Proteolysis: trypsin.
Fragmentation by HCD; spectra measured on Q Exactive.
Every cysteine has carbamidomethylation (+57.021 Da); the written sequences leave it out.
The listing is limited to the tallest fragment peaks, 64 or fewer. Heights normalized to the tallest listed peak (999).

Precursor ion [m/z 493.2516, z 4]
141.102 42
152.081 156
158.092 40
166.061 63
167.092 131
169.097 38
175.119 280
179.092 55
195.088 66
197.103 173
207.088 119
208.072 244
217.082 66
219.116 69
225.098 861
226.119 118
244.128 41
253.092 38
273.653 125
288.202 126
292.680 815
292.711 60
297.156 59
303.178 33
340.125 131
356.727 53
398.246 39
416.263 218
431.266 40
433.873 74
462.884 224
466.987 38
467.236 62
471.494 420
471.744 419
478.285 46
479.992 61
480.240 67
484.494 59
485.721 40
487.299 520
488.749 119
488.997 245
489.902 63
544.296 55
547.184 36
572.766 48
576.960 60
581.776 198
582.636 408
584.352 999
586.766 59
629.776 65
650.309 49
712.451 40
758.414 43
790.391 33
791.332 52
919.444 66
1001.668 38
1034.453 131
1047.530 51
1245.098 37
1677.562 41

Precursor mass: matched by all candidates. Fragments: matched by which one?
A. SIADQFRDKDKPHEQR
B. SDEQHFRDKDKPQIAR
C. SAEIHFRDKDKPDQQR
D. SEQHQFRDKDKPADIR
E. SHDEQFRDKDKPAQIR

E, that is, SHDEQFRDKDKPAQIR. Matched fragment ions of the b and y series: 2 for A, 9 for B, 2 for C, 4 for D and 15 for E.

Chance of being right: 99%
Marked peaks: 141.102 is int. PA-CO, 158.092 is y(1)-NH3, 169.097 is int. PA, 175.119 is y(1), 197.103 is a(2), 207.088 is b(2)-H2O, 225.098 is b(2), 244.128 is int. DK, 253.092 is int. HD, 288.202 is y(2), 292.680 is y(5)²⁺, 297.156 is int. PAQ, 340.125 is b(3), 356.727 is y(6)²⁺, 416.263 is y(3), 462.884 is b(11)³⁺, 471.494 is y(15)⁴⁺, 471.744 is y(15)⁴⁺ M+1, 478.285 is y(8)²⁺, 487.299 is y(4), 488.749 is precursor-H2O⁴⁺, 488.997 is precursor-NH3⁴⁺, 544.296 is y(13)³⁺, 582.636 is y(14)³⁺, 584.352 is y(5), 629.776 is b(10)²⁺, 712.451 is y(6)